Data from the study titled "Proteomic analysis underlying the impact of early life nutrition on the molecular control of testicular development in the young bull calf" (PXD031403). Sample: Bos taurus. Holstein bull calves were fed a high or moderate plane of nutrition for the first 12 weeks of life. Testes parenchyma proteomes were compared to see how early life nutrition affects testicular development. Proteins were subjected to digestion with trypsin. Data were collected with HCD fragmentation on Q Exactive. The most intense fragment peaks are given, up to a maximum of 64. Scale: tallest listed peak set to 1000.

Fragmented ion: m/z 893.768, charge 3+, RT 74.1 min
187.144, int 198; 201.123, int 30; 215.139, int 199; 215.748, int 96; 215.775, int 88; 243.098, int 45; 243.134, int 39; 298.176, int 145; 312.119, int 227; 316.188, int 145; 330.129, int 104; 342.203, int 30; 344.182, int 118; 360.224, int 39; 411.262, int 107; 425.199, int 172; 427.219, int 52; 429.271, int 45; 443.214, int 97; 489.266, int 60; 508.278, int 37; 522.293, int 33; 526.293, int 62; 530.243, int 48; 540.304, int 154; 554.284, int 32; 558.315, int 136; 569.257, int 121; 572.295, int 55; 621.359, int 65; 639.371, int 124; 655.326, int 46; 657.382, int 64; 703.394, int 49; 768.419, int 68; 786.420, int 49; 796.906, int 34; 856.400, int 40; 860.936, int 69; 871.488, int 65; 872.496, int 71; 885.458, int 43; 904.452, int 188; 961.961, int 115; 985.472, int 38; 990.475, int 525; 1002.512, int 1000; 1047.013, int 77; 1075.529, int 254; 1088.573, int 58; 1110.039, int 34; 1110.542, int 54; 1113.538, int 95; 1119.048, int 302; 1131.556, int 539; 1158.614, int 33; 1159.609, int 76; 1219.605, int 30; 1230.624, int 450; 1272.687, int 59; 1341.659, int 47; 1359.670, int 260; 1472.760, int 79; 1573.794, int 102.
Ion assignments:
y17 2+: 796.906
y19 2+ +GA: 860.936
y20 2+ +S: 904.452
y21 2+ +D: 961.961
y22 2+ +G: 990.475
y23 2+ +L: 1047.013
y24 2+ +G: 1075.529
y25 2+ +S: 1119.048
b2 +[+42.0106]-AE: 243.098
b3 +S: 330.129
b4 +L: 443.214
b5 +S: 530.243
y25-H2O 2+: 1110.039
y25-NH3 2+: 1110.542
b3-H2O: 312.119
b4-H2O: 425.199
b6-H2O: 569.257
Leading candidate: [+42.0106]-AESLSGLGDSGAAGAAALSSASSETGTRR, probability 90%
Chemical formula: C106H179N35O46
Calculated monoisotopic mass: 2678.2743 Da
Matched intensity: 31%
Backbone bonds with an ion: 10 of 28
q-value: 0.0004
Stretches of unproven order: A1-E2, G11-A12, A13-R29
Likely also present: TITLEVEPSDTIENVK (2+, m/z 894.47): b2 215.139, b3 316.188, y3 360.224, b4 429.271, y4 489.266, b5 558.315, b6 657.382, y6 703.394, b7 786.420, y9 1002.512, y10 1131.556, y11 1230.624, y12 1359.670, y13 1472.760, y14 1573.794